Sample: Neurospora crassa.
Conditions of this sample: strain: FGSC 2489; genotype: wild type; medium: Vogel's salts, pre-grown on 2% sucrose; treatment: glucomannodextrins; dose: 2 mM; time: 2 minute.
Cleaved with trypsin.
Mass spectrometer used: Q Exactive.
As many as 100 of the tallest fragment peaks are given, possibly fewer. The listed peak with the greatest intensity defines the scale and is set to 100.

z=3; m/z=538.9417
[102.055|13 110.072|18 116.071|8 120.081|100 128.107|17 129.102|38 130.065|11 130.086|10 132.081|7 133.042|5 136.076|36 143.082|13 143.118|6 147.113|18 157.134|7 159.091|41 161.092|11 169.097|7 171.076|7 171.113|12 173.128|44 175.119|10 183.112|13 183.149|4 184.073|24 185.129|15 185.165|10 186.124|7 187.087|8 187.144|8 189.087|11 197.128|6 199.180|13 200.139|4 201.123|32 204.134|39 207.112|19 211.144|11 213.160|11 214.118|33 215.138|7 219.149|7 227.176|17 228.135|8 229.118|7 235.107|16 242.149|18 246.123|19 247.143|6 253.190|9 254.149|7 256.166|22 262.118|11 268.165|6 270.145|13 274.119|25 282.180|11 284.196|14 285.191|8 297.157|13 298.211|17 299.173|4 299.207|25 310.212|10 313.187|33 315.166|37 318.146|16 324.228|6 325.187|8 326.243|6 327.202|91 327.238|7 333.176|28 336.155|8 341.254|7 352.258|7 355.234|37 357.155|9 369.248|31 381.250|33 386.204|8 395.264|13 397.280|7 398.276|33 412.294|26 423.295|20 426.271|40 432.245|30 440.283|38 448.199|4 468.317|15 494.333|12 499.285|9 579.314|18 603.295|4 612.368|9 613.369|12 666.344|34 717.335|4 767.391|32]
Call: VTSWFNITSFVEGK
Chance of being right: 99%
Close rivals: none
PTMs: none; Error: -3.5 ppm; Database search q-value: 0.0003; From protein: SsDNA binding protein (NCU00137, U9W337); Position in protein: 138-151; Stretches of unproven order: V1-T2, S3-I7
Peak identities:
y(1): 147.11
y(2): 204.13
y(3): 333.18
y(4): 432.25
y(5): 579.31
y(6): 666.34
y(7): 767.39
b(2): 201.12
y(1)-H2O: 129.10
y(1)-NH3: 130.09
y(2)-H2O: 186.12
y(3)-H2O: 315.17
b(2)-H2O: 183.11
b(3)-H2O: 270.15
b(5)-H2O: 603.30
b(6)-H2O: 717.34
a(2): 173.13
internal TSF-H2O: 318.15
internal TSF: 336.16
internal WFN: 448.20
imm E: 102.06
imm F: 120.08
imm W: 159.09